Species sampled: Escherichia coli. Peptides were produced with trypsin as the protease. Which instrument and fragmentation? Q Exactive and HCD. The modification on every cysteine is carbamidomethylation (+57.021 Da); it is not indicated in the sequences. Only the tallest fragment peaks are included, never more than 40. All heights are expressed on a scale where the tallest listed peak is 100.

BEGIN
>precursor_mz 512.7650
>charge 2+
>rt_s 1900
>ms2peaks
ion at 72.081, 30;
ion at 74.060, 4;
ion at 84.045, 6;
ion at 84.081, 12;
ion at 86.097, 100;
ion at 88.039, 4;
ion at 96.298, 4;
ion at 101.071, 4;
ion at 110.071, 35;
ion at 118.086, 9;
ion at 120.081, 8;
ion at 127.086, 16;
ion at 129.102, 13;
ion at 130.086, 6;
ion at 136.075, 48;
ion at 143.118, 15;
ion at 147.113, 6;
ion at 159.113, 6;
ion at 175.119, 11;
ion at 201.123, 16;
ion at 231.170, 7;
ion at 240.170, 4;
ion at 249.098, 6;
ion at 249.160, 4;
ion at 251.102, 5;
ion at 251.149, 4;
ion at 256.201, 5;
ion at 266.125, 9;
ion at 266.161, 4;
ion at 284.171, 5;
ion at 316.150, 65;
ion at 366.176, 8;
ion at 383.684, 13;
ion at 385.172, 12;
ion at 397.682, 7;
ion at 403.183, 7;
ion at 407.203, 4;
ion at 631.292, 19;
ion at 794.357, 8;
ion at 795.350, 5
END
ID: HQHIDYLV
Confidence in the match: 0.99
Mods: none
Calculated monoisotopic mass: 1023.5138 Da
Intensity explained: 70%
Cleavages seen: 5 of 7
Protein's organism: Escherichia coli
Fragment assignments: imm. V at 72.081 | imm. Q-NH3 at 84.045 | imm. L/I at 86.097 | imm. D at 88.039 | imm. Q at 101.071 | imm. H at 110.071 | y1+ at 118.086 | imm. Y at 136.075 | y2+ at 231.170 | b2-NH3+ at 249.098 | HI internal at 251.149 | b2+ at 266.125 | b5++ at 316.150 | HID internal at 366.176 | b3-H2O+ at 385.172 | b6++ at 397.682 | b3+ at 403.183 | b5+ at 631.292 | b6+ at 794.357